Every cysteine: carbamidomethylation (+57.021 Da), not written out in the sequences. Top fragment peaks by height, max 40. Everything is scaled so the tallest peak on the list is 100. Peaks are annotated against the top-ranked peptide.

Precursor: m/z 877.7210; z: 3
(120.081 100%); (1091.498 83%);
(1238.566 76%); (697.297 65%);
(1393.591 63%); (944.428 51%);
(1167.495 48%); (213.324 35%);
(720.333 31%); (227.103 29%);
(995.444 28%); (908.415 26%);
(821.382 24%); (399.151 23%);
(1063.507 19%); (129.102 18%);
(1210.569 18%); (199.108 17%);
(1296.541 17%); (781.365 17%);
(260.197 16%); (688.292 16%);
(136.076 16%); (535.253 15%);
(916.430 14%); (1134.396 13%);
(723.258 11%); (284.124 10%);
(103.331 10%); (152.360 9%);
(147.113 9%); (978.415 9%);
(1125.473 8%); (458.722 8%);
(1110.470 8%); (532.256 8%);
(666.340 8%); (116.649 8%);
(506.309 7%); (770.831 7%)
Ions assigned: F immonium at 120.081, y_1-H2O at 129.102, Y immonium at 136.076, y_1 at 147.113, internal-PE-CO at 199.108, internal-PE at 227.103, y_2 at 260.197, internal-PEG at 284.124, internal-PEGD at 399.151, b_5 at 506.309, y_4 at 535.253, b_6 at 666.340, y_13-H2O++ at 688.292, y_13++ at 697.297, y_6 at 720.333, y_14++ at 770.831, b_7 at 781.365, y_7 at 821.382, y_8 at 908.415, a_8 at 916.430, b_8 at 944.428, y_9-NH3 at 978.415, y_9 at 995.444, a_9 at 1063.507, b_9 at 1091.498, y_10 at 1110.470, y_11 at 1167.495, a_10 at 1210.569, b_10 at 1238.566, y_12 at 1296.541, y_13 at 1393.591
Possible identities: {"IAALHCDYFFPEGDSSTGQCDLK": "secure"}
Matched intensity: 89% | Backbone bonds with an ion: 16 of 22 | Observed mass: 2630.141 Da | Order taken from the database: I1-H5, G18-Q19, C20-D21

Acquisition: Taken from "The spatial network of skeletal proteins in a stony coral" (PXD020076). The sample comes from Stylophora pistillata. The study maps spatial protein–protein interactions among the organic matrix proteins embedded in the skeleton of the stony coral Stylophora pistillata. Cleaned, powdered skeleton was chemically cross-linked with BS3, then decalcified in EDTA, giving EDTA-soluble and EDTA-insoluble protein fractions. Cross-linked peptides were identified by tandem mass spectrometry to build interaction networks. Conditions of this sample: material: skeleton (cleaned skeletal powder); treatment: BS3 cross-linking; extract: EDTA-soluble skeletal organic matrix. enzyme=trypsin. Data acquired on Q Exactive HF.